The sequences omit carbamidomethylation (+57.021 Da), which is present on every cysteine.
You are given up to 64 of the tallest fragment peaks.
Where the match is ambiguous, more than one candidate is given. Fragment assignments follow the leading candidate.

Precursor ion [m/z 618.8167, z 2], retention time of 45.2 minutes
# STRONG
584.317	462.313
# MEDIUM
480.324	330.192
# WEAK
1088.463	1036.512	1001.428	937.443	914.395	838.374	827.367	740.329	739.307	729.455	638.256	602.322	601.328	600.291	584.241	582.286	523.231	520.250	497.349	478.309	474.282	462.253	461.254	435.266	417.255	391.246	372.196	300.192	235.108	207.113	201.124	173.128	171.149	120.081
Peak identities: 523.231 = y4, 638.256 = y5, 739.307 = y6, 838.374 = y7, 937.443 = y8, 1036.512 = y9, 201.124 = b2, 300.192 = b3, 480.324 = b5-18, 173.128 = a2
Top candidate: TVVVVTDTSCR
ID confidence: very strong, 99%
Could also be: none close
Modified residues: only the fixed ones
Elemental formula: C50H89N15O19S
Calculated mass: 1235.6180 Da
Matched intensity: 16%
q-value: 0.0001
Protein match: DegV domain-containing protein Rv2417c (Rv2417c, P9WP05)
Organism: Mycobacterium tuberculosis
Observed mass: 1235.619 Da
Order not shown by the fragments: T1-V2, T8-R11
Another precursor seems to contribute: FSSSSGYGGGSSR, 2+, precursor 618.27. Ions: 235.108 = b2, 520.250 = y6, 740.329 = y8, 827.367 = y9, 914.395 = y10, 1001.428 = y11, 1088.463 = y12

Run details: The origin of the sample is Mycobacterium tuberculosis H37Rv. Proteolysis: trypsin. Which instrument? Orbitrap Eclipse.